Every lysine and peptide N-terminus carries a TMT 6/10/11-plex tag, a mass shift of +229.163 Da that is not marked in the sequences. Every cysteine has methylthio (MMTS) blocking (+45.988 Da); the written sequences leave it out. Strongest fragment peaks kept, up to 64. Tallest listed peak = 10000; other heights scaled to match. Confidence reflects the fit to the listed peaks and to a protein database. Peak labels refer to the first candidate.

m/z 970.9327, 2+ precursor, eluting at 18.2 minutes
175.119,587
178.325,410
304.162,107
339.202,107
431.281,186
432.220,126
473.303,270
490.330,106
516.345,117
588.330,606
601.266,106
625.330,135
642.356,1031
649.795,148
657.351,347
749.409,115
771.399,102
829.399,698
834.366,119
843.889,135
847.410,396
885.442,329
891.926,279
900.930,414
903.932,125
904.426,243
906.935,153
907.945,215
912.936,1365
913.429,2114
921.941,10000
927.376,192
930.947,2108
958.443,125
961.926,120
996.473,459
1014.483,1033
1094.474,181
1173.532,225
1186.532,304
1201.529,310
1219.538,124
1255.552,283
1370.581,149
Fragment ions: y1 +R (175.119), y2 +E (304.162), y3 +Q (432.220), y5 +PI (642.356), y6 +E (771.399), y7 +N (885.442), y8 +E (1014.483), y10 +GD (1186.532), b2 +SR (473.303), b3 +D (588.330), b6 +S(+79.97)GD (927.376), y5-NH3 (625.330), y8-H2O (996.473), y11-H3PO4 (1255.552), y12-H3PO4 (1370.581), b4-H3PO4 (657.351), b6-H3PO4 (829.399), b7-H3PO4 (958.443), b9-H3PO4 (1201.529), b9-H3PO4^2 (601.266), b10-H3PO4^2 (649.795), precursor-H3PO4^2 (921.941), precursor-H2O^2 (961.926), internal-PIQ (339.202)
Likeliest peptide: SRDS(+79.97)GDENEPIQER, probability 99%
Monoisotopic mass: 1939.8476 Da
Mass error: +1.7 ppm
Share of listed intensity explained: 66%
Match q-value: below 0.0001
Precursor neutral mass: 1939.851 Da
Residues the ladder does not order: S1-R2, G5-D6, P10-I11

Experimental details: The sample was prepared from Mus musculus. Sample conditions: strain: C57BL/6J; material: quadriceps muscle; extract: TiO2 phosphopeptide enrichment (acetyl-lysine flow-through); sex: male; mixed groups: young, aged, aged + Corylin, pooled reference. The peptides come from proteins digested with trypsin. The instrument was Orbitrap Fusion Lumos.